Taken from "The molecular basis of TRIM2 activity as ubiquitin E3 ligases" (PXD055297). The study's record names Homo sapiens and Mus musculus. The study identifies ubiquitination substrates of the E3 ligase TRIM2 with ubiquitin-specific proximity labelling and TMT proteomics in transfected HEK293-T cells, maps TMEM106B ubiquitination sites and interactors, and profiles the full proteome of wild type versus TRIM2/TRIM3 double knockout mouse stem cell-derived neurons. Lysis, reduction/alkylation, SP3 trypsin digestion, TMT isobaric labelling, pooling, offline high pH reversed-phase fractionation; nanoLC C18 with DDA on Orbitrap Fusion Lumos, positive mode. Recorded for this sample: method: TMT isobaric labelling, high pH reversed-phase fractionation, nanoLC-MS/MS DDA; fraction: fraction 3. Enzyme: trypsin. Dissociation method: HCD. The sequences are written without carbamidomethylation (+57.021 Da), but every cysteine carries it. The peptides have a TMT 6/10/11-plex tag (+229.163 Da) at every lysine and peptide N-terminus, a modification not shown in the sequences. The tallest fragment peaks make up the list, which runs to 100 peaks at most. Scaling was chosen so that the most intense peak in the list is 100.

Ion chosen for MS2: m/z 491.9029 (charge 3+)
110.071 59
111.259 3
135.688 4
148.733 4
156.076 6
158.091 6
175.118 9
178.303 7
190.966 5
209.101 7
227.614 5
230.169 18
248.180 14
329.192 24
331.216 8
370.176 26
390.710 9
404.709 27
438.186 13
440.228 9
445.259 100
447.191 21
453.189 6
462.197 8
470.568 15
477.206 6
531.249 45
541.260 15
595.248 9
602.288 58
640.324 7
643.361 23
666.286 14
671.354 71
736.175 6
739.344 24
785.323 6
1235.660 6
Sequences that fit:
1) TNPEHASDAM[Oxidation]R, 0.99
Formula: C56[13C]4H97N18[15N]O22S
Mass error: -0.8 ppm
Explained intensity: 77%
Bond coverage: 7 of 10
From protein: RNA-binding protein 3 (Rbm3, O89086)
Position in protein: 55-65
Species: Mus musculus
Precursor neutral mass: 1472.687 Da
Order not fixed by the main ion series: P3-E4, S7-D8, A9-M10
Matched peaks: immonium H 110.071 | y1-NH3 158.091 | y1 175.118 | HA internal 209.101 | whole tag 230.169 | y3-CH4SO 329.192 | b1 331.216 | b5(2+) 404.709 | b6(2+) 440.228 | b2 445.259 | p-CH4SO(3+) 470.568 | y5-CH4SO 531.249 | b8(2+) 541.260 | y5 595.248 | y6-CH4SO 602.288 | a4 643.361 | y6 666.286 | b4 671.354 | y7-CH4SO 739.344